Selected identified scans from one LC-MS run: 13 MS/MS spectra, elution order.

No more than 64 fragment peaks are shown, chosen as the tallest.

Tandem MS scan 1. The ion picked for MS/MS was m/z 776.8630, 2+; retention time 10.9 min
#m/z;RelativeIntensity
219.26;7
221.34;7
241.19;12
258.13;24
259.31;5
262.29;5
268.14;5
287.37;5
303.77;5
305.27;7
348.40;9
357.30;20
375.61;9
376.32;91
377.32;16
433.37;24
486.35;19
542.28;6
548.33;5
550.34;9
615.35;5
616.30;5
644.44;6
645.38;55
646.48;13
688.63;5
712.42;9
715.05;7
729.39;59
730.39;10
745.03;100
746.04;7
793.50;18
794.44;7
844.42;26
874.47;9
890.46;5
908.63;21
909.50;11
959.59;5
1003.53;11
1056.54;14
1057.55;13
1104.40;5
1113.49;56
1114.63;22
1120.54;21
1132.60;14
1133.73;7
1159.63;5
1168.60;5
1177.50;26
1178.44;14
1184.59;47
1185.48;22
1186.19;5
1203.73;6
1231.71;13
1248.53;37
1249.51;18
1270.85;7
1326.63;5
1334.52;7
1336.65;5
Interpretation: [+304.2054]-AGPDDNEEVM[+15.9949]R
How sure: 0.99
Also possible: none
Peak identities:
- y(4), 550.34
- y(6), 793.50
- y(7), 908.63
- y(9), 1120.54
- y(10), 1177.50
- b(1), 376.32
- b(2), 433.37
- b(4), 645.38
- b(6), 874.47
- b(7), 1003.53
- b(8), 1132.60
- b(9), 1231.71
- y(2)-NH3, 305.27
- y(7)-H2O, 890.46
- y(10)-H2O, 1159.63
- a(1), 348.40
- a(9), 1203.73
- b(1) M+1, 377.32
- b(4) M+1, 646.48
- y(6) M+1, 794.44
- y(7) M+1, 909.50
- b(8) M+1, 1133.73
- y(10) M+1, 1178.44

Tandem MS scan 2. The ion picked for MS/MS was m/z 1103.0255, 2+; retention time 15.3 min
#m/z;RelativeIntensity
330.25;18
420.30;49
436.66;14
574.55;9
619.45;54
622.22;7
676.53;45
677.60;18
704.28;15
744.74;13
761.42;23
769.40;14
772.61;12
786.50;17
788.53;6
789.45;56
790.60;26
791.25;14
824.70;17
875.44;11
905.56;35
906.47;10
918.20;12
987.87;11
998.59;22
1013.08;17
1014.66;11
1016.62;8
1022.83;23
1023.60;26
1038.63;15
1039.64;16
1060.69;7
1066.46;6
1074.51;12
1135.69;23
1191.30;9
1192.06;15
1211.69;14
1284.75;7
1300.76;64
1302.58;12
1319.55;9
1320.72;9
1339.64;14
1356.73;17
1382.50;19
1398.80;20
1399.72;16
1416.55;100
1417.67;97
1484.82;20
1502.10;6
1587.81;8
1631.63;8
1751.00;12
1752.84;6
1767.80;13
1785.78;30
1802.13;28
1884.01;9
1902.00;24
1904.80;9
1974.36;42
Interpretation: [+304.2054]-DAQGLPGAGGGDNSGTAENGR
How sure: 0.99
Also possible: none
Peak identities:
- y(7), 704.28
- y(8), 791.25
- y(9), 905.56
- y(15), 1319.55
- y(16), 1416.55
- y(20), 1785.78
- b(1), 420.30
- b(3), 619.45
- b(4), 676.53
- b(5), 789.45
- b(8), 1014.66
- b(12), 1300.76
- b(14), 1502.10
- y(11)-NH3, 1060.69
- y(15)-NH3, 1302.58
- b(5)-NH3, 772.61
- b(14)-NH3, 1484.82
- a(5), 761.42
- b(4) M+1, 677.60
- b(5) M+1, 790.60
- y(9) M+1, 906.47
- y(16) M+1, 1417.67

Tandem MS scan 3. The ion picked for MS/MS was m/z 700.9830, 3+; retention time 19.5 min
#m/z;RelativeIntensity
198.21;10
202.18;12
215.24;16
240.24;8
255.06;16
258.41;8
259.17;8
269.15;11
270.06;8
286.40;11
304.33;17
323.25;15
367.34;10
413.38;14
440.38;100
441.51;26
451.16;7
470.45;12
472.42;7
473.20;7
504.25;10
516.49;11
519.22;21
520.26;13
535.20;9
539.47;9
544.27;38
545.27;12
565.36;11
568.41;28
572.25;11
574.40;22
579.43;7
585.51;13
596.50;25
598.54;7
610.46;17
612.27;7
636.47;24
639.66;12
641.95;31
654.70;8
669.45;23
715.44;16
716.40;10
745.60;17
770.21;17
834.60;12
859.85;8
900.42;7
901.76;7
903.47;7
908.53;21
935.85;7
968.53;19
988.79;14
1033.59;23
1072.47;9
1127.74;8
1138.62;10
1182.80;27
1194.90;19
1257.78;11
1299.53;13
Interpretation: [+42.0106]-ADGDSGSERGGGGPGSFQPAPR
How sure: 0.90
Also possible: none
Peak identities:
- y(4), 440.38
- y(5), 568.41
- y(6), 715.44
- y(12), 1127.74
- y(19)++, 908.53
- b(11)++, 516.49
- b(12)++, 544.27
- b(15), 1299.53
- b(9)-NH3, 900.42
- y(4) M+1, 441.51

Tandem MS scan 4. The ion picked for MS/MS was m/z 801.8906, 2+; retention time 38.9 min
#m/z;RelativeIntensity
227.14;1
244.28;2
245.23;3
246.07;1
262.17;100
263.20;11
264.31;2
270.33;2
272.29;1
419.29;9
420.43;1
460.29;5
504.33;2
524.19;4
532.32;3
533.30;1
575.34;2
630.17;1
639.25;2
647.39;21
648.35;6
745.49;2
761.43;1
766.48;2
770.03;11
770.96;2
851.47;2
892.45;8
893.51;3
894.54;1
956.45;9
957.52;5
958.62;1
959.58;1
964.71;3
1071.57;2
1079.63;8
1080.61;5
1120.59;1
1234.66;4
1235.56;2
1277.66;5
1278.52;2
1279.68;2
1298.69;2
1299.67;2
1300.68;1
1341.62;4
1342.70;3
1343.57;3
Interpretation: [+304.2054]-NLDFGIDM[+15.9949]DSR
How sure: 0.99
Also possible: none
Peak identities:
- y(2), 262.17
- y(4), 524.19
- y(8), 956.45
- y(9), 1071.57
- b(1), 419.29
- b(2), 532.32
- b(3), 647.39
- b(5), 851.47
- b(6), 964.71
- b(7), 1079.63
- b(9), 1341.62
- y(2)-NH3, 245.23
- a(2), 504.33
- b(1) M+1, 420.43
- b(2) M+1, 533.30
- b(3) M+1, 648.35
- y(8) M+1, 957.52
- b(7) M+1, 1080.61
- b(9) M+1, 1342.70

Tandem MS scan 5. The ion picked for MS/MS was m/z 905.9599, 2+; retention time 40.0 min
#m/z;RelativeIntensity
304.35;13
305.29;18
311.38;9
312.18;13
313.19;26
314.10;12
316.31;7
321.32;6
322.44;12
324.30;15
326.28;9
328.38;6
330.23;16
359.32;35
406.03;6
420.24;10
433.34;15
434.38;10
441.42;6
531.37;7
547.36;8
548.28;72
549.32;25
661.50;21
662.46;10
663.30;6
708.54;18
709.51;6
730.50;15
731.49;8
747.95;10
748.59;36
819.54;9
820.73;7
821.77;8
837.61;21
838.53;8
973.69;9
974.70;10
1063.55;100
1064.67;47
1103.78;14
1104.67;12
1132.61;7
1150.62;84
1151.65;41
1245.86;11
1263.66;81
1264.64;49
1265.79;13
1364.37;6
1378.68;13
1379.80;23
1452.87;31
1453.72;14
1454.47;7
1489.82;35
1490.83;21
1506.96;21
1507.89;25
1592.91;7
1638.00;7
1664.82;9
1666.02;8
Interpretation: [+304.2054]-QDLSPEEAYDLAR
How sure: 0.99
Also possible: none
Peak identities:
- y(3), 359.32
- y(6), 708.54
- y(7), 837.61
- y(9), 1063.55
- y(10), 1150.62
- y(11), 1263.66
- y(12), 1378.68
- b(1), 433.34
- b(2), 548.28
- b(3), 661.50
- b(4), 748.59
- b(6), 974.70
- b(10), 1452.87
- y(7)-H2O, 819.54
- y(10)-H2O, 1132.61
- b(2)-NH3, 531.37
- b(4)-H2O, 730.50
- b(2) M+1, 549.32
- b(3) M+1, 662.46
- y(6) M+1, 709.51
- y(7) M+1, 838.53
- y(9) M+1, 1064.67
- y(10) M+1, 1151.65
- y(11) M+1, 1264.64
- b(10) M+1, 1453.72

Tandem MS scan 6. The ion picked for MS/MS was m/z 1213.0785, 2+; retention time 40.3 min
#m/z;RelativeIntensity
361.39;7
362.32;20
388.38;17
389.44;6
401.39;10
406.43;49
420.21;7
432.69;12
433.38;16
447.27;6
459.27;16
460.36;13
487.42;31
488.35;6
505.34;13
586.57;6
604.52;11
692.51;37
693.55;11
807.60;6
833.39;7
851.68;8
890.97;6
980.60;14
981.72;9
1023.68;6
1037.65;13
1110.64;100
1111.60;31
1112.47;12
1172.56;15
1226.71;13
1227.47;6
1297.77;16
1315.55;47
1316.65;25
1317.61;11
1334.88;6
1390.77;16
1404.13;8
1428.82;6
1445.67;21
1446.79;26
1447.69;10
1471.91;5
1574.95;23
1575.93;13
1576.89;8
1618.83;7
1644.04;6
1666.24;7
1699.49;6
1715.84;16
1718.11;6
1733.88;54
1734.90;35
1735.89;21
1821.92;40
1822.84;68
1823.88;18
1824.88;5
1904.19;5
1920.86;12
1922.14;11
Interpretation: [+304.2054]-TVVSC[+57.0215]EGYDSSEDQYILR
How sure: 0.99
Also possible: none
Peak identities:
- y(3), 401.39
- y(5), 692.51
- y(6), 807.60
- y(8), 1023.68
- y(9), 1110.64
- y(12), 1445.67
- y(13), 1574.95
- y(15), 1821.92
- y(16), 1920.86
- b(1), 406.43
- b(2), 505.34
- b(3), 604.52
- b(5), 851.68
- b(6), 980.60
- b(7), 1037.65
- b(9), 1315.55
- b(12), 1618.83
- b(13), 1733.88
- y(12)-NH3, 1428.82
- b(2)-H2O, 487.42
- b(3)-H2O, 586.57
- b(5)-H2O, 833.39
- b(9)-H2O, 1297.77
- b(11)-H2O, 1471.91
- b(13)-H2O, 1715.84
- a(8), 1172.56
- b(2)-H2O M+1, 488.35
- y(5) M+1, 693.55
- b(6) M+1, 981.72
- y(9) M+1, 1111.60
- b(9) M+1, 1316.65
- y(13) M+1, 1575.93

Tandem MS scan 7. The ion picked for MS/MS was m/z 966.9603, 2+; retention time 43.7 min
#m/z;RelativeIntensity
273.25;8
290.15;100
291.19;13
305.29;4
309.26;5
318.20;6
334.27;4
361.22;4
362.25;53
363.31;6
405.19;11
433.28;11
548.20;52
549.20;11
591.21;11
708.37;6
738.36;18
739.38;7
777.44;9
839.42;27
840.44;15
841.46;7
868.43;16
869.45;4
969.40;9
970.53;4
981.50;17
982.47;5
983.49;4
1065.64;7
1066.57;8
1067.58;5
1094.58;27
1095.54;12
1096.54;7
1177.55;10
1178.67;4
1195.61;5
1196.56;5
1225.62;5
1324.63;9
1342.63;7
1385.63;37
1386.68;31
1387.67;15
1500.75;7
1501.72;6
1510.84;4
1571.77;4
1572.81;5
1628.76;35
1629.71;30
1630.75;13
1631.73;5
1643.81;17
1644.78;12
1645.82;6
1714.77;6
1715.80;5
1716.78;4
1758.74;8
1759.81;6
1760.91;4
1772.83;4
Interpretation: [+304.2054]-GADC[+57.0215]C[+57.0215]LLTFSVDDR
How sure: 0.99
Also possible: none
Peak identities:
- y(2), 290.15
- y(3), 405.19
- y(5), 591.21
- y(6), 738.36
- y(7), 839.42
- y(9), 1065.64
- y(10), 1225.62
- y(11), 1385.63
- y(13), 1571.77
- b(1), 362.25
- b(2), 433.28
- b(3), 548.20
- b(4), 708.37
- b(5), 868.43
- b(6), 981.50
- b(7), 1094.58
- b(8), 1195.61
- b(9), 1342.63
- b(12), 1643.81
- b(13), 1758.74
- y(2)-NH3, 273.25
- y(13)-H2O++, 777.44
- b(8)-H2O, 1177.55
- b(9)-H2O, 1324.63
- b(11)-H2O, 1510.84
- a(1), 334.27
- a(7), 1066.57
- b(1) M+1, 363.31
- b(3) M+1, 549.20
- y(6) M+1, 739.38
- y(7) M+1, 840.44
- b(5) M+1, 869.45
- b(6) M+1, 982.47
- b(7) M+1, 1095.54
- b(8)-H2O M+1, 1178.67
- y(11) M+1, 1386.68
- y(13) M+1, 1572.81
- b(12) M+1, 1644.78
- b(13) M+1, 1759.81

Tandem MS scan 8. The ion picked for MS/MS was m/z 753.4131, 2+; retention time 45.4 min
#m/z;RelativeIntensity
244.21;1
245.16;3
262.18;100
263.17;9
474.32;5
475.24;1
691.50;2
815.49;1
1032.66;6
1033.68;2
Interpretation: [+304.2054]-SLADILDPDSR
How sure: 0.90
Also possible: none
Peak identities:
- y(2), 262.18
- y(4), 474.32
- y(7), 815.49
- b(4), 691.50
- b(7), 1032.66
- y(2)-H2O, 244.21
- y(2)-NH3, 245.16
- y(4) M+1, 475.24
- b(7) M+1, 1033.68

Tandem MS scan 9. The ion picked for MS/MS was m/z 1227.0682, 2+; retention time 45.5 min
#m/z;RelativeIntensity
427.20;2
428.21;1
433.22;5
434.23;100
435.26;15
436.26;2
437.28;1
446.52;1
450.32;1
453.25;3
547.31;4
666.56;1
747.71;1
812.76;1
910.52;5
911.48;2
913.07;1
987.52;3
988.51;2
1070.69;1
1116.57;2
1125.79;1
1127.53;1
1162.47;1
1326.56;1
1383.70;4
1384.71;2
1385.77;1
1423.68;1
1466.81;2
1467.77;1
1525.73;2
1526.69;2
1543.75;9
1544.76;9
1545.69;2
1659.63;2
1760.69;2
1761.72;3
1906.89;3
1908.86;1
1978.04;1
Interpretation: [+304.2054]-ELFTDC[+57.0215]GPLESSSLC[+57.0215]DYR
How sure: 0.90
Also possible: none
Peak identities:
- y(3), 453.25
- y(8), 987.52
- y(12), 1383.70
- y(13), 1543.75
- y(16), 1906.89
- b(1), 434.23
- b(2), 547.31
- b(5), 910.52
- b(10), 1466.81
- y(13)-H2O, 1525.73
- b(5) M+1, 911.48
- y(8) M+1, 988.51
- y(12) M+1, 1384.71
- b(10) M+1, 1467.77
- y(13) M+1, 1544.76

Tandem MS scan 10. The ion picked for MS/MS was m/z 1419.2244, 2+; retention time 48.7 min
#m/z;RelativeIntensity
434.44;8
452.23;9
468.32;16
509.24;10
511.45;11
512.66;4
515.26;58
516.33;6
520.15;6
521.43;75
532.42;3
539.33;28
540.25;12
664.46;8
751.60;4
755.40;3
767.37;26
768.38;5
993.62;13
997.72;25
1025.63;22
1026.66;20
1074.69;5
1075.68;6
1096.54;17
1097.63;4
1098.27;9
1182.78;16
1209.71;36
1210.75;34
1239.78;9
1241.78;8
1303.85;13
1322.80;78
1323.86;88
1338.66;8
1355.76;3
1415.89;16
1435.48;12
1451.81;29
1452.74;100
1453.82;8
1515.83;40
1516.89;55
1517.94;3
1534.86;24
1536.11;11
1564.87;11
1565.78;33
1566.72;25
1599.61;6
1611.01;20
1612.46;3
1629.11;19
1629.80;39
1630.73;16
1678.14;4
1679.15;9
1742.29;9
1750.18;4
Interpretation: [+304.2054]-FSLDEEAILPDQTVC[+57.0215]SPVPM[+15.9949]LR
How sure: 0.90
Also possible: none
Peak identities:
- y(4), 532.42
- y(9), 1074.69
- y(11), 1303.85
- y(13), 1515.83
- b(1), 452.23
- b(2), 539.33
- b(4), 767.37
- b(6), 1025.63
- b(7), 1096.54
- b(8), 1209.71
- b(9), 1322.80
- b(11), 1534.86
- b(2)-H2O, 521.43
- b(11)-H2O, 1516.89
- a(2), 511.45
- a(6), 997.72
- b(2) M+1, 540.25
- b(4) M+1, 768.38
- b(7) M+1, 1097.63
- b(8) M+1, 1210.75
- b(11)-H2O M+1, 1517.94

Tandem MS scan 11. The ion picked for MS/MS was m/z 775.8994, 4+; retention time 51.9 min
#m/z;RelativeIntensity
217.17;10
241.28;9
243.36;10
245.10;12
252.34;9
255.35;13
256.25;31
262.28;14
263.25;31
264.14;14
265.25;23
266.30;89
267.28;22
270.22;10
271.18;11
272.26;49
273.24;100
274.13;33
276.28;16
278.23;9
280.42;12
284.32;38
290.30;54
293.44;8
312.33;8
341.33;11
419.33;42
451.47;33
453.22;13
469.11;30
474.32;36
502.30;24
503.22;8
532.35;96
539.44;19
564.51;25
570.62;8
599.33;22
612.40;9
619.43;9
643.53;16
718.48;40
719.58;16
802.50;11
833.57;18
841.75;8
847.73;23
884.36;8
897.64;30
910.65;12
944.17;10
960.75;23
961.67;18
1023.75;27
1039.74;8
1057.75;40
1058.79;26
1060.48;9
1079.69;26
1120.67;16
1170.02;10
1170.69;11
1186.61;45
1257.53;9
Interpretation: [+304.2054]-AVAFADQLHAVDTDGVEPLESVLEDR
How sure: 0.90
Also possible: none
Peak identities:
- y(2), 290.30
- y(3), 419.33
- y(4), 532.35
- y(6), 718.48
- y(7), 847.73
- y(8), 960.75
- y(9), 1057.75
- y(10), 1186.61
- y(11)++, 643.53
- b(8), 1120.67
- y(6) M+1, 719.58
- y(8) M+1, 961.67
- y(9) M+1, 1058.79

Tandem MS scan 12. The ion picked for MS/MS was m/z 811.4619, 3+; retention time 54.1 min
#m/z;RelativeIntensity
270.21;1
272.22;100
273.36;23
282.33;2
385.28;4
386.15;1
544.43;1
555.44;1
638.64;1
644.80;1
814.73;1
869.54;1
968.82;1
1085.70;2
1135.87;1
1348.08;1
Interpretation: [+304.2054]-LLLQDTFLVTDQDAGLLPR
How sure: 0.90
Also possible: none
Peak identities:
- y(2), 272.22
- y(3), 385.28
- y(5), 555.44
- y(10), 1085.70
- b(7), 1135.87
- y(3) M+1, 386.15

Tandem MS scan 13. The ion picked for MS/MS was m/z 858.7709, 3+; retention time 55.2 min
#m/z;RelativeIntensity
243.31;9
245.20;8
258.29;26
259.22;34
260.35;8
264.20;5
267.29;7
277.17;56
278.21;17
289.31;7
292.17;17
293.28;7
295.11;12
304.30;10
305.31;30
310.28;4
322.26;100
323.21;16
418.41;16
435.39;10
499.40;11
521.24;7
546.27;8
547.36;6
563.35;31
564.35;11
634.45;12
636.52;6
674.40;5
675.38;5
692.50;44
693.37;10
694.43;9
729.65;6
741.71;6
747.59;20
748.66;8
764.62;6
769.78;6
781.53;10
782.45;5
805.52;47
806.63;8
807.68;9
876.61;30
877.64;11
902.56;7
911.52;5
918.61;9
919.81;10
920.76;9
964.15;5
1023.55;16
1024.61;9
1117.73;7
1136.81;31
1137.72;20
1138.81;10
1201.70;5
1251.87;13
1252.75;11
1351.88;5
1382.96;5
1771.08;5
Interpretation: [+304.2054]-IESLEFLDEM[+15.9949]ELLEQLM[+15.9949]R
How sure: 0.99
Also possible: none
Peak identities:
- y(2), 322.26
- y(3), 435.39
- y(4), 563.35
- y(5), 692.50
- y(6), 805.52
- y(7), 918.61
- b(1), 418.41
- b(3), 634.45
- b(4), 747.59
- b(5), 876.61
- b(6), 1023.55
- b(7), 1136.81
- b(8), 1251.87
- b(10)++, 764.62
- y(2)-H2O, 304.30
- y(2)-NH3, 305.31
- y(4)-NH3, 546.27
- y(5)-H2O, 674.40
- y(5)-NH3, 675.38
- b(4)-H2O, 729.65
- y(4) M+1, 564.35
- y(5) M+1, 693.37
- b(4) M+1, 748.66
- y(6) M+1, 806.63
- b(5) M+1, 877.64
- b(6) M+1, 1024.61
- b(7) M+1, 1137.72
- b(8) M+1, 1252.75

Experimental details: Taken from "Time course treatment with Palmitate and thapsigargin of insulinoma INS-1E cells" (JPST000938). Sampled organism(s): Rattus rattus. Sample details: material: INS-1E insulinoma cells; strain: INS-1E. Protein cleavage by trypsin. Acquisition: CID on LTQ Orbitrap Velos. Fragments were measured at unit resolution, so match them within 0.5 m/z.